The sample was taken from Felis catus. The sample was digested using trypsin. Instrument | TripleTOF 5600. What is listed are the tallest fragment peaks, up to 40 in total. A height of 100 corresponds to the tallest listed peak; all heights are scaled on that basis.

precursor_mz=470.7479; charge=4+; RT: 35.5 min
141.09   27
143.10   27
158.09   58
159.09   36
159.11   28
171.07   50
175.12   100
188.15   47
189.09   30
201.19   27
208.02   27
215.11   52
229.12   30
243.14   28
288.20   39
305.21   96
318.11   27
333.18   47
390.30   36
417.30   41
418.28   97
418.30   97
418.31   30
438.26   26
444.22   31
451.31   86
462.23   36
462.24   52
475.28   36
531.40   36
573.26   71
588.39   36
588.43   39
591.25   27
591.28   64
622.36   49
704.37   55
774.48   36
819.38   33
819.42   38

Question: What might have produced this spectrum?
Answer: (itraq8)-ILGADTSVDLEETGR - 99%

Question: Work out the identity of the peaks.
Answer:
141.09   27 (none)
143.10   27 (none)
158.09   58 (none)
159.09   36 (none)
159.11   28 (none)
171.07   50 (none)
175.12   100 (y1)
188.15   47 (none)
189.09   30 (none)
201.19   27 (none)
208.02   27 (none)
215.11   52 (none)
229.12   30 (none)
243.14   28 (none)
288.20   39 (none)
305.21   96 (none)
318.11   27 (none)
333.18   47 (y3)
390.30   36 (a1)
417.30   41 (none)
418.28   97 (none)
418.30   97 (b1)
418.31   30 (none)
438.26   26 (none)
444.22   31 (y4-H2O)
451.31   86 (none)
462.23   36 (y4)
462.24   52 (none)
475.28   36 (none)
531.40   36 (none)
573.26   71 (y5-H2O)
588.39   36 (none)
588.43   39 (none)
591.25   27 (none)
591.28   64 (y5)
622.36   49 (none)
704.37   55 (y6)
774.48   36 (b5)
819.38   33 (y7)
819.42   38 (none)

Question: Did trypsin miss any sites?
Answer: None present.

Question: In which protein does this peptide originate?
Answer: ATP synthase subunit alpha (ATP5F1A, A0ABI7YD11), residues 59 to 73.

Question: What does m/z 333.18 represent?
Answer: m/z 333.18, ion y3, the last 3 residues (TGR), charge 1+.

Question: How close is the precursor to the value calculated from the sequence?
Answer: The computed m/z is 470.7533; the error is therefore -11.5 ppm.